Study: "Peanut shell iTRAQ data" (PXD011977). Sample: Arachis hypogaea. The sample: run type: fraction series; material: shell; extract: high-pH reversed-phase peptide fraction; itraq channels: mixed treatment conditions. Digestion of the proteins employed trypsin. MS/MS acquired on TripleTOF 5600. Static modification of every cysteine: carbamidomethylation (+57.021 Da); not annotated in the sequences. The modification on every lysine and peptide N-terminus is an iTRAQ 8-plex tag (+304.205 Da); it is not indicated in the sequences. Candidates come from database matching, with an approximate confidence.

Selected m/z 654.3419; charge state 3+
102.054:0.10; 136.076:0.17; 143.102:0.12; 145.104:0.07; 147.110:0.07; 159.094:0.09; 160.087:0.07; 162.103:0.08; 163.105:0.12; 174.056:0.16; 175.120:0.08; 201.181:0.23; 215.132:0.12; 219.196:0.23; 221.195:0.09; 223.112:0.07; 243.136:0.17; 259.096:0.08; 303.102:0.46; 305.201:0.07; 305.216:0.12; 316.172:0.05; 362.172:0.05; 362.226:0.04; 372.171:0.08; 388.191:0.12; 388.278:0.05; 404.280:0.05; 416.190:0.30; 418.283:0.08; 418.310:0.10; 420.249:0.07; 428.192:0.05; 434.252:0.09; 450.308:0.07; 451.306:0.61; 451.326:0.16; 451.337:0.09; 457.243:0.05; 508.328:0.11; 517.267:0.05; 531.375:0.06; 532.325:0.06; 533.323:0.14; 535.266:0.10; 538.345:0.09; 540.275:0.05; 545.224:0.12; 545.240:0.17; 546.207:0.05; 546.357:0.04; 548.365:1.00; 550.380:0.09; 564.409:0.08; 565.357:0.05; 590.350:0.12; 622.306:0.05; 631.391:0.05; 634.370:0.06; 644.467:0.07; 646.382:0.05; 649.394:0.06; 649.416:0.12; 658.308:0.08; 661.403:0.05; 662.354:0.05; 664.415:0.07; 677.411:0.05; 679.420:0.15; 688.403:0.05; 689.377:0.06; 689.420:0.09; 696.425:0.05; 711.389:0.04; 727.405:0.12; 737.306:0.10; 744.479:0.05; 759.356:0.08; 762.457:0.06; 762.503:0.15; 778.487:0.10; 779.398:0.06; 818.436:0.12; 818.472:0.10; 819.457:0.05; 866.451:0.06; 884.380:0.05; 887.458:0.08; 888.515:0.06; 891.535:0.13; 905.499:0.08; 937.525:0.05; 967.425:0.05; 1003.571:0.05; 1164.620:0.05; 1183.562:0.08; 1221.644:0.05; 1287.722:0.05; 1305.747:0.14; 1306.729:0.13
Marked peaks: y1 +K (451.326), y2 +L (564.409), y3 +D (679.420), y4 +V (778.487), b2 +LD (533.323), b3 +G (590.350), b4 +V (689.420), b5 +E (818.472), b6 +S (905.499), b8 +YD (1183.562), imm(Y) (136.076), cleaved tag (305.216)
Proposed peptides:
* LDGVESYDVDLK [highly likely, 90%]
Elemental formula: C73[13C]14H141N19[15N]2O29 | Theoretical neutral mass: 1960.0614 Da | Precursor mass error: -29.3 ppm | Intensity explained: 13% | Protein match: Copper transport protein (Ahy_A09g042585, A0A444XRZ2) | Species: Arachis hypogaea | Precursor neutral mass: 1960.004 Da